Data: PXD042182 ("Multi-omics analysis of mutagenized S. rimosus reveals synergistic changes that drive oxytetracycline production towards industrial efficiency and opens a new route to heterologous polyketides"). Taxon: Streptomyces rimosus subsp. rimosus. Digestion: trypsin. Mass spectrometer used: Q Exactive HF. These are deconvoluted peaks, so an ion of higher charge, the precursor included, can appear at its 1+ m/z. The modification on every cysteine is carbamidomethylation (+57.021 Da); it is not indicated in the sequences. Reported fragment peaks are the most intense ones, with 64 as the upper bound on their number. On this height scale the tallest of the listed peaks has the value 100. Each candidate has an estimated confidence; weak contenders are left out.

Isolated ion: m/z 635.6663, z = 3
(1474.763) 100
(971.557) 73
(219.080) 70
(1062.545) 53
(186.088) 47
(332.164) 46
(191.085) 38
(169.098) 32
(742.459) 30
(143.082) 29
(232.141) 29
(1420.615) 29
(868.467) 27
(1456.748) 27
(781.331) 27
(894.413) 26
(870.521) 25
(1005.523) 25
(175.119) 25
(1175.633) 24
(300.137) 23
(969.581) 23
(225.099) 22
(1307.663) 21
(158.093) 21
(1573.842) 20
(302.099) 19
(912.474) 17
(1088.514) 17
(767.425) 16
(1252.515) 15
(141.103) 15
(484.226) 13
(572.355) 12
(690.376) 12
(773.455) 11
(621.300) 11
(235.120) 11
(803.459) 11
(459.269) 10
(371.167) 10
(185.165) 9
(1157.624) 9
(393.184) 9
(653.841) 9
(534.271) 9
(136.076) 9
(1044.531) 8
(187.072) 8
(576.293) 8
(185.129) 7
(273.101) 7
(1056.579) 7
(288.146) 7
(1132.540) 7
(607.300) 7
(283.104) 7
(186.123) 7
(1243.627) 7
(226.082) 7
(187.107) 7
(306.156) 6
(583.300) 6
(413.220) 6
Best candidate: SMIVPAMLGHTIAVHDGR (prob. 0.99)
Molecular formula: C82H137N25O23S2; Theoretical neutral mass: 1903.9761 Da; Precursor error: +0.5 ppm; Bonds covered: 13 of 17; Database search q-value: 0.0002; Protein match: Small ribosomal subunit protein uS19 (rpsS, A0ABY3Z4J7); Location: 38-55; Organism: Streptomyces rimosus; Neutral mass: 1903.977 Da
Fragment ions: 141.103 int. PA-CO, 158.093 y1-NH3, 169.098 int. PA, 175.119 y1, 185.129 int. IA, 191.085 a2, 219.080 b2, 232.141 y2, 300.137 int. PAM, 332.164 b3, 413.220 b4-H2O, 484.226 y4, 583.300 y5, 607.300 int. PAMLGH, 653.841 y12^2+, 767.425 y7, 868.467 y8, 1005.523 y9, 1044.531 y10-H2O, 1062.545 y10, 1157.624 y11-H2O, 1175.633 y11, 1456.748 y14-H2O, 1474.763 y14, 1573.842 y15